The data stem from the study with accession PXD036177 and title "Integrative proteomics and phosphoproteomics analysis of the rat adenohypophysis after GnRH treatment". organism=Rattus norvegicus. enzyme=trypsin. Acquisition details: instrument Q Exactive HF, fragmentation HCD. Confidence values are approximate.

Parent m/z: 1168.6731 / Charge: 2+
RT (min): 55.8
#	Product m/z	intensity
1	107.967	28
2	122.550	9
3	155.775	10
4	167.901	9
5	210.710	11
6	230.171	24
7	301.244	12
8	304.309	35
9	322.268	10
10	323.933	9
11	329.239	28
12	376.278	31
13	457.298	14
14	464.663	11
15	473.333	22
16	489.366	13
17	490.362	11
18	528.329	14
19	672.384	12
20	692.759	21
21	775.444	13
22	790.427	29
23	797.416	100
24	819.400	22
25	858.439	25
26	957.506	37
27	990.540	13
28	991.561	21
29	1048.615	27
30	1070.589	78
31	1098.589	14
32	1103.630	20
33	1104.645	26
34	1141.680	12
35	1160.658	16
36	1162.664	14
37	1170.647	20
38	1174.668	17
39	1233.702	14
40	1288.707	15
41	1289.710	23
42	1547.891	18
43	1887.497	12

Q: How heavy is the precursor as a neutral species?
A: It is 2335.332 Da, since (m/z − 1.00728) × 2 gives that value.

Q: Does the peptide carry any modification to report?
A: Yep: a TMT 6/10/11-plex tag on the N-terminus and a TMT 6/10/11-plex tag on K17.

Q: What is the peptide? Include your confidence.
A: [TMT6plex]-VQAFDSLLANPVAEYLK[TMT6plex]
Confidence: confident

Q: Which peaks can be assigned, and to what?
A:
376.278 y1
790.427 b5
329.239 b1
1048.615 y7
230.171 whole tag
1289.710 b10 iso1
1103.630 b8
1174.668 b9
1288.707 b10
457.298 b2
528.329 b3
1233.702 y9
1162.664 y8
489.366 y2
990.540 b7
301.244 a1